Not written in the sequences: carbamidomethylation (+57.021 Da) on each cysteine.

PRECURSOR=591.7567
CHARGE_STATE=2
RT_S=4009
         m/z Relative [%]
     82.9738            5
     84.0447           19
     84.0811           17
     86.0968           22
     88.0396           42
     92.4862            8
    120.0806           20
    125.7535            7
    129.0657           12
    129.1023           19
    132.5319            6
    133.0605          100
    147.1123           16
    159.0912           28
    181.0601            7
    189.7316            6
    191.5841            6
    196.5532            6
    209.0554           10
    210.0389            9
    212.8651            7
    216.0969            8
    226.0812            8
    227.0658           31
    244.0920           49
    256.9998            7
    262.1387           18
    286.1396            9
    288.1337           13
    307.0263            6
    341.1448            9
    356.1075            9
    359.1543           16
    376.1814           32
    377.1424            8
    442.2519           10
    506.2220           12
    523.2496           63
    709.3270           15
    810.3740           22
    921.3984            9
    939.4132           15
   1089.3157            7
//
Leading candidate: DQETWFNDK [0.99]
PTMs: none | Chemical formula: C52H71N13O19 | Calculated mass: 1181.4989 Da | Mass error: -0.1 ppm | Bonds covered: 7 of 8 | Observed mass: 1181.499 Da | Order not shown by the fragments: D1-Q2
Peak identities: 84.0447 (Imm-E-18); 84.0811 (Imm-K-17); 88.0396 (a1); 120.0806 (Imm-F); 129.1023 (y1-18); 147.1123 (y1); 159.0912 (Imm-W); 216.0969 (a2); 226.0812 (b2-18); 227.0658 (b2-17); 244.0920 (b2); 262.1387 (y2); 288.1337 (internal-TW); 356.1075 (b3-17); 359.1543 (y3-17); 376.1814 (y3); 377.1424 (internal-FND); 506.2220 (y4-17); 523.2496 (y4); 709.3270 (y5); 810.3740 (y6); 921.3984 (y7-18); 939.4132 (y7)

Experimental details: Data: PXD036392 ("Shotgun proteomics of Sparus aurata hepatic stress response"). Species sampled: Sparus aurata. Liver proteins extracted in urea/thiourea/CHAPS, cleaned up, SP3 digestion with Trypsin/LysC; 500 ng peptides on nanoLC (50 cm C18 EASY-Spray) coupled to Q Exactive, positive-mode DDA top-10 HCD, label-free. Proteins were digested with trypsin. Instrument used: Q Exactive.